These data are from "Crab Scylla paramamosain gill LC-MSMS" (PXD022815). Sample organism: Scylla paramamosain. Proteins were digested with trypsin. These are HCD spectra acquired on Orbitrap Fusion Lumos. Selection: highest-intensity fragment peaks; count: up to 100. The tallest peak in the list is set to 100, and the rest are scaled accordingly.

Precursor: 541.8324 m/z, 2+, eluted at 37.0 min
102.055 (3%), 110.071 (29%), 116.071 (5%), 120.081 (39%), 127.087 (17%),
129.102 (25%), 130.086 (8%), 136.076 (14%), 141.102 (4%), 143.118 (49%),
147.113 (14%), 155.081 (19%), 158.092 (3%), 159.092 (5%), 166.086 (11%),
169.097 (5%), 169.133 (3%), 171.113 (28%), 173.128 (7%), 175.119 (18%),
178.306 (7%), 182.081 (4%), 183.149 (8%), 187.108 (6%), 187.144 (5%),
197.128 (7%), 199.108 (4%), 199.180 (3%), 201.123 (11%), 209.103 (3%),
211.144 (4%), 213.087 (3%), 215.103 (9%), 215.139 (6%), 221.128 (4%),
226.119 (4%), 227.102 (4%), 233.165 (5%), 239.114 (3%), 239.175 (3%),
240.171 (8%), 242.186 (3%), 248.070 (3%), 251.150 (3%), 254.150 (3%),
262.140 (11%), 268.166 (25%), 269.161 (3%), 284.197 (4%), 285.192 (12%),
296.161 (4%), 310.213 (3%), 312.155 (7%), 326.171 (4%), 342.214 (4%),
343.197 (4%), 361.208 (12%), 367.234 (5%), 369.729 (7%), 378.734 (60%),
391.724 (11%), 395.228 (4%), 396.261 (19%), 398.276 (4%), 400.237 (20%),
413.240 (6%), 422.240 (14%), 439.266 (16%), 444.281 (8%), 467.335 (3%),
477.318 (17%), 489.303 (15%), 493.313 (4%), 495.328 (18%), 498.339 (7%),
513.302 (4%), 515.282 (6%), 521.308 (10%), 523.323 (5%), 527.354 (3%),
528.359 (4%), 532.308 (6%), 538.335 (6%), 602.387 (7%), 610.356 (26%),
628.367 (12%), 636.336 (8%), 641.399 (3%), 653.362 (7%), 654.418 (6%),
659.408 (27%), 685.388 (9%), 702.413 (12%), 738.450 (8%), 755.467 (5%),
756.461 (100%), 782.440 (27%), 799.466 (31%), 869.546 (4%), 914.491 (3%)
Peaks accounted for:
| m/z | ion |
|---|---|
| 129.102 | y1-H2O |
| 130.086 | y1-NH3 |
| 147.113 | y1 |
| 262.140 | y2 |
| 268.166 | internal IPG |
| 343.197 | y3-H2O |
| 361.208 | y3 |
| 369.729 | y7-H2O^2+ |
| 378.734 | y7^2+ |
| 396.261 | internal PGIK |
| 398.276 | internal GIKV |
| 489.303 | y4 |
| 495.328 | internal PGIKV |
| 602.387 | y5 |
| 610.356 | internal PGIKVD |
| 641.399 | y6-H2O |
| 659.408 | y6 |
| 738.450 | y7-H2O |
| 756.461 | y7 |
| 869.546 | y8 |
Candidate sequences: {"(carb)-GIIPGIKVDK": 0.45, "GIIPGIK(carb)VDK": 0.30, "another sequence or form": 0.25}
Too few site-determining ions to place the modification firmly.
Precursor neutral mass: 1081.650 Da